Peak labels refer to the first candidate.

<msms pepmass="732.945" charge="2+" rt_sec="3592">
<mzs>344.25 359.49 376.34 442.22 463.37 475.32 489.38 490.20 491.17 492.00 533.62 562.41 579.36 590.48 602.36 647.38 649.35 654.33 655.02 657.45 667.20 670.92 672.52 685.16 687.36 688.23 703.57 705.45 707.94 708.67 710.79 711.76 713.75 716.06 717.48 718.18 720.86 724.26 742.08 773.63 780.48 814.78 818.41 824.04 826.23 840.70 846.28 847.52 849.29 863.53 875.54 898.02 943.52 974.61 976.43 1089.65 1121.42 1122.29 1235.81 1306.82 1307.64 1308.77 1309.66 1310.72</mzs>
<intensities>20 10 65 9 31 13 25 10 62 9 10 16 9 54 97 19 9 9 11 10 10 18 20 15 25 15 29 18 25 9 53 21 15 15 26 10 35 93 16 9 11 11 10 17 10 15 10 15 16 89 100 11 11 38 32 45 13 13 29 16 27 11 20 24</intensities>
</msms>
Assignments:
- 376.34: y1 +K(tmt)
- 489.38: y2 +I
- 602.36: y3 +I
- 717.48: y4 +D
- 359.49: y4 2+
- 818.41: y5 +T
- 875.54: y6 +G
- 974.61: y7 +V
- 344.25: b1 +(tmt)-N
- 491.17: b2 +F
- 590.48: b3 +V
- 647.38: b4 +G
- 863.53: b6 +TD
- 976.43: b7 +I
- 1089.65: b8 +I
- 463.37: a2
- 562.41: a3
- 724.26: parent-H2O 2+
- 490.20: y2 isotope
- 492.00: b2 isotope
Candidate peptides:
- (tmt)-NFVGTDIIK(tmt)	high
Modifications: a TMT 6/10/11-plex tag on the N-terminus and a TMT 6/10/11-plex tag on K9 | Calculated monoisotopic mass: 1463.8754 Da | From protein: Kinetochore-associated protein 1 (Kntc1, Q8C3Y4) | Precursor neutral mass: 1463.875 Da | Stretches of unproven order: none

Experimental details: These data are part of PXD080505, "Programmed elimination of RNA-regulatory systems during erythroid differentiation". Organisms in this study: Homo sapiens and Mus musculus. Proteolytic enzyme: trypsin. Peptides were fragmented with CID. Fragment m/z values are accurate only to about 0.5.